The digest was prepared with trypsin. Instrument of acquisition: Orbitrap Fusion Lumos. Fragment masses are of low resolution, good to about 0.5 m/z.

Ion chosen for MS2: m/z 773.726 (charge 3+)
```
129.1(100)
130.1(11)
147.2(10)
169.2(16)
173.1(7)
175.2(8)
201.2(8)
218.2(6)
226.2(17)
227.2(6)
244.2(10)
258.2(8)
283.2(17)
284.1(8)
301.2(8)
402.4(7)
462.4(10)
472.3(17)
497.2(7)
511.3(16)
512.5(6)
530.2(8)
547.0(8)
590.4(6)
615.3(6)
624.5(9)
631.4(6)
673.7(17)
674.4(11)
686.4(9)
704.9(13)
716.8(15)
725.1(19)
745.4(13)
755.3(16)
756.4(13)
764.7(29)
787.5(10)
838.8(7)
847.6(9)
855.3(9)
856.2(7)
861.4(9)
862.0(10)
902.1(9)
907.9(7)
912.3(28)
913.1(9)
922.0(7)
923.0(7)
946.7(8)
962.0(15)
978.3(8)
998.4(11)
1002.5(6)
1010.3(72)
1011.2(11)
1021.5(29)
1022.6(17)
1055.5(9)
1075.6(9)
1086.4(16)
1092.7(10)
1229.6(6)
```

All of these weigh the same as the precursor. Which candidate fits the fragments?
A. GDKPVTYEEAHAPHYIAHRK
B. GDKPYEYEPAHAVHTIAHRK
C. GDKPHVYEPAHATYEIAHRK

A - GDKPVTYEEAHAPHYIAHRK. Matched fragment ions of the b and y series: 17 for A, 9 for B and 8 for C.

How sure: very strong, 99%
Assigned peaks: 147.2: y1 | 511.3: y4 | 624.5: y5 | 787.5: y6 | 1021.5: y8 | 1092.7: y9 | 547.0: y9^2 | 1229.6: y10 | 615.3: y10^2 | 861.4: y14^2 | 912.3: y15^2 | 962.0: y16^2 | 1010.3: y17^2 | 716.8: y18^3 | 173.1: b2 | 301.2: b3 | 497.2: b5 | 725.1: b19^3 | 129.1: y1-H2O | 1075.6: y9-NH3 | 283.2: b3-H2O | 1002.5: b9-NH3 | 512.5: y4 13C | 1022.6: y8 13C